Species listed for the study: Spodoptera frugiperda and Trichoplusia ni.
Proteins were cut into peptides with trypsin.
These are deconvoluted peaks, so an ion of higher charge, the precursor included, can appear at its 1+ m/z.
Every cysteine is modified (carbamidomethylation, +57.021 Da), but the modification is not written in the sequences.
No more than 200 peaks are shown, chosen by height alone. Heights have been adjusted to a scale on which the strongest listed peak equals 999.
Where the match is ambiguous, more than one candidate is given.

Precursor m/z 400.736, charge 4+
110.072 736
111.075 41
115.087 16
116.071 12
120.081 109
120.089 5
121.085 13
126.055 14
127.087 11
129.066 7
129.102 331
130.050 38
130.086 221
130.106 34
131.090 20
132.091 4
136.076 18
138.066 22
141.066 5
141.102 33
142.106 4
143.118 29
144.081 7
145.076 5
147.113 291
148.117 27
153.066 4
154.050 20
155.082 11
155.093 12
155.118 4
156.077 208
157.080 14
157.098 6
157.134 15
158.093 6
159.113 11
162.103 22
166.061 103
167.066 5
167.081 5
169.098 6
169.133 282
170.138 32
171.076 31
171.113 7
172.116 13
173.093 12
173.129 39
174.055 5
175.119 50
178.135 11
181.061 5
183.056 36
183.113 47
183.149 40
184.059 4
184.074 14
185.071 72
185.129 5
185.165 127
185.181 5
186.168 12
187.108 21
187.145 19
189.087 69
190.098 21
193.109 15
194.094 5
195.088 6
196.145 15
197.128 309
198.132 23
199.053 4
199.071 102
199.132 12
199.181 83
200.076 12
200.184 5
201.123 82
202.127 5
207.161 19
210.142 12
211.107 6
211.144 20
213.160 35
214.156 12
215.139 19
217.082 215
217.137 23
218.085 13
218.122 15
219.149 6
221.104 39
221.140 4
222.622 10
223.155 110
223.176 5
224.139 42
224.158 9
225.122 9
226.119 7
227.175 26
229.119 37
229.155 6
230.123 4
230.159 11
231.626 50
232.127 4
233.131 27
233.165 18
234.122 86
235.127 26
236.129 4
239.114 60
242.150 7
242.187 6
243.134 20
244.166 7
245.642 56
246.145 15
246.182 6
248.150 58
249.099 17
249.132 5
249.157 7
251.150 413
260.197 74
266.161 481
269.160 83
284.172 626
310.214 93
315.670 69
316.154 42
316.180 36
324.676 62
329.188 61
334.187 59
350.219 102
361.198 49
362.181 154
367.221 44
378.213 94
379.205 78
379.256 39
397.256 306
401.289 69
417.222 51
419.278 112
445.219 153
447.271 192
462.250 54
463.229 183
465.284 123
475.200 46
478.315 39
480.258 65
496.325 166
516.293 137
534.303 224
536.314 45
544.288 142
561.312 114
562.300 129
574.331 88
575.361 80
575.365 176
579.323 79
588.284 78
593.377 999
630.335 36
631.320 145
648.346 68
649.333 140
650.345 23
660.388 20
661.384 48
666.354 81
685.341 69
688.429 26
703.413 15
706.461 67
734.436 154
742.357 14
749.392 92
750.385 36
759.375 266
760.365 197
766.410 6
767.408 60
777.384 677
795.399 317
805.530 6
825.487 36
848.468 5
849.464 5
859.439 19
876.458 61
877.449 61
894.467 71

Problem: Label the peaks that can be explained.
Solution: 147.113 is y_1 | 284.172 is y_2 | 397.256 is y_3 | 199.132 is y_3(2+) | 496.325 is y_4 | 593.377 is y_5 | 706.461 is y_6 | 805.530 is y_7 | 242.150 is b_2 | 379.205 is b_3 | 480.258 is b_4 | 579.323 is b_5 | 666.354 is b_6 | 795.399 is b_7 | 894.467 is b_8 | 129.102 is y_1-H2O | 130.086 is y_1-NH3 | 266.161 is y_2-H2O | 478.315 is y_4-H2O | 224.139 is b_2-H2O | 225.122 is b_2-NH3 | 361.198 is b_3-H2O | 362.181 is b_3-NH3 | 462.250 is b_4-H2O | 463.229 is b_4-NH3 | 231.626 is b_4-H2O(2+) | 561.312 is b_5-H2O | 562.300 is b_5-NH3 | 648.346 is b_6-H2O | 649.333 is b_6-NH3 | 324.676 is b_6-H2O(2+) | 777.384 is b_7-H2O | 876.458 is b_8-H2O | 877.449 is b_8-NH3 | 544.288 is b_10-NH3(2+) | 214.156 is a_2 | 767.408 is a_7 | 159.113 is internal-VS-CO | 169.098 is internal-VS-H2O | 169.133 is internal-PV-CO | 173.129 is internal-TV-CO | 183.113 is internal-TV-H2O | 183.149 is internal-LP-CO | 185.165 is internal-VL-CO | 187.108 is internal-VS | 189.087 is internal-SE-CO | 197.128 is internal-PV | 199.071 is internal-SE-H2O | 201.123 is internal-TV | 211.107 is internal-EV-H2O | 211.144 is internal-LP | 213.160 is internal-VL | 217.082 is internal-SE | 221.104 is internal-HT-H2O | 223.155 is internal-LH-CO | 229.119 is internal-EV | 239.114 is internal-HT | 251.150 is internal-LH | 310.214 is internal-VLP | 350.219 is internal-VIH | 447.271 is internal-PVIH | 110.072 is immonium H | 111.075 is immonium H 13C | 130.106 is y_1-H2O 13C | 131.090 is y_1-NH3 13C | 148.117 is y_1 13C | 170.138 is internal-PV-CO 13C | 186.168 is internal-VL-CO 13C | 198.132 is internal-PV 13C | 200.076 is internal-SE-H2O 13C | 202.127 is internal-TV 13C | 218.085 is internal-SE 13C | 224.158 is internal-LH-CO 13C | 230.123 is internal-EV 13C | 232.127 is b_4-H2O(2+) 13C

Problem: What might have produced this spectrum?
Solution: QLHTVSEVLPVIHK (almost certain)

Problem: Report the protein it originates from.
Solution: Nucleolar protein 11 (LOC118272354, A0A9R0EMV1, Spodoptera frugiperda), residues 547 to 560 (shared; other genes: 1).

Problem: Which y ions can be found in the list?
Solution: y1, y2, y3, y4, y5, y6 and y7.

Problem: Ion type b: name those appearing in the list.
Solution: b2, b3, b4, b5, b6, b7 and b8.